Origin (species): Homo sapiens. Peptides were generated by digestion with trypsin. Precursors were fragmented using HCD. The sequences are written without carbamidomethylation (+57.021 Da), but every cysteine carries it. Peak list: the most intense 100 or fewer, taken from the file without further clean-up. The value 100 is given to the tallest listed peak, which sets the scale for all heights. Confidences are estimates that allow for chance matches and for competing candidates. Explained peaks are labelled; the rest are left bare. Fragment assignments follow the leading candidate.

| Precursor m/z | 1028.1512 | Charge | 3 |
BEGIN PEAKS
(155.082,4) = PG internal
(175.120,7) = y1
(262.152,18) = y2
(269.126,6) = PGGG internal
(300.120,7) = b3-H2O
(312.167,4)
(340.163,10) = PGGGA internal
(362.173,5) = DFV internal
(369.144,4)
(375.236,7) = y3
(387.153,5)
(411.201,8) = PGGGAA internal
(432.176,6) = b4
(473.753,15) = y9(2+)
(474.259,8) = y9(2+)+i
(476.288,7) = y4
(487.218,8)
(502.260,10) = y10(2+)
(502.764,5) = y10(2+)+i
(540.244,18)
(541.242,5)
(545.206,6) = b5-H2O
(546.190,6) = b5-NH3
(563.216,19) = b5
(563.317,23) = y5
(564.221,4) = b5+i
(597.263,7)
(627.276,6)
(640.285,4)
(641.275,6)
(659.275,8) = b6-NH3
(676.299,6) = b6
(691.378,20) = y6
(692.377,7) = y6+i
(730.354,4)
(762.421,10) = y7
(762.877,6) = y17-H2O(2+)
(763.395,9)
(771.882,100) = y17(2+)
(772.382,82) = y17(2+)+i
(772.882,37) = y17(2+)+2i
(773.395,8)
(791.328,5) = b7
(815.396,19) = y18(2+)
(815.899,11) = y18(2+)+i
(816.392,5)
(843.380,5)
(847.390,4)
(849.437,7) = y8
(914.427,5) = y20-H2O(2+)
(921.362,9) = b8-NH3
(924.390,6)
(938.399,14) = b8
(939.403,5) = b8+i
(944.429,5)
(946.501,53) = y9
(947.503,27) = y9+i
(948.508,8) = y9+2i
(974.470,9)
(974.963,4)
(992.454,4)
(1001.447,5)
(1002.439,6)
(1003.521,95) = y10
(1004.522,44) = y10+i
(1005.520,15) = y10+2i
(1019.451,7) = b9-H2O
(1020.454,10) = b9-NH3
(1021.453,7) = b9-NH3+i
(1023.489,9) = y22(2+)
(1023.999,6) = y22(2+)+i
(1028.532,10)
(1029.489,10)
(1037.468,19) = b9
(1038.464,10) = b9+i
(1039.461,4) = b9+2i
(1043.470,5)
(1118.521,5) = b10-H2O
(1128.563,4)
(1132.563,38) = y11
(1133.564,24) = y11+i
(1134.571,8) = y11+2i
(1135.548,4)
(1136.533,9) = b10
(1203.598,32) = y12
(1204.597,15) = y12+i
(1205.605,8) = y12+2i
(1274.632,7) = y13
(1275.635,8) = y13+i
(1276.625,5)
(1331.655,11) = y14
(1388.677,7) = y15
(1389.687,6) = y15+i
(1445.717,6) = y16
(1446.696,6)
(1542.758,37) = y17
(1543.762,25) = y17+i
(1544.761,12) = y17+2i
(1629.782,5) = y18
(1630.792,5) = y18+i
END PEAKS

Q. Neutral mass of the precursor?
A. Take the m/z, subtract 1.00728, multiply what remains by 3, and you get 3081.432 Da.

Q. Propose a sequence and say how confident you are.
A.
- STENMIDFVVTDTSPGGGAAEGPSAQSTISR, probability 99%